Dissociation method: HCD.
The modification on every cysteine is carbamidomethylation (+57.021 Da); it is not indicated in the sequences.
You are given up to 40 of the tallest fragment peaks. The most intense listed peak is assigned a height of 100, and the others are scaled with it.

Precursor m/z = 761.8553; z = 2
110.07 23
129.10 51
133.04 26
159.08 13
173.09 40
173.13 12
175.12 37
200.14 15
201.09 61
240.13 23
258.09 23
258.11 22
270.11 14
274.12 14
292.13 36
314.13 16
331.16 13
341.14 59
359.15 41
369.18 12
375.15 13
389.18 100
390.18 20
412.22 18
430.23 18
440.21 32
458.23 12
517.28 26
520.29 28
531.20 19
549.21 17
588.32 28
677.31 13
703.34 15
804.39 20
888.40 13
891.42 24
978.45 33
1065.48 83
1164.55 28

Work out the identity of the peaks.
- imm(C(cam)), 133.04
- int GT, 159.08
- a2, 173.09
- int AK, 200.14
- b2, 201.09
- int PC, 258.09
- b3, 258.11
- y2-H2O, 274.12
- y2, 292.13
- a4, 331.16
- b4-H2O, 341.14
- b4, 359.15
- int STDA, 375.15
- y3, 389.18
- int DAKP, 412.22
- a5, 430.23
- b5-H2O, 440.21
- b5, 458.23
- y4, 517.28
- y5, 588.32
- y6, 703.34
- y7, 804.39
- y8, 891.42
- y9, 978.45
- y10, 1065.48
- y11, 1164.55

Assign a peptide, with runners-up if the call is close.
AEGTVSSSTDAKPCI (99%)

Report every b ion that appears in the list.
b2, b3, b4 and b5.

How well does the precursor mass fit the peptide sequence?
With a calculated m/z of 761.8563, the error comes to -1.3 ppm.

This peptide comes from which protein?
Geminin (GMNN, O75496), residues 195 to 209.

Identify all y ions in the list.
y2, y3, y4, y5, y6, y7, y8, y9, y10 and y11.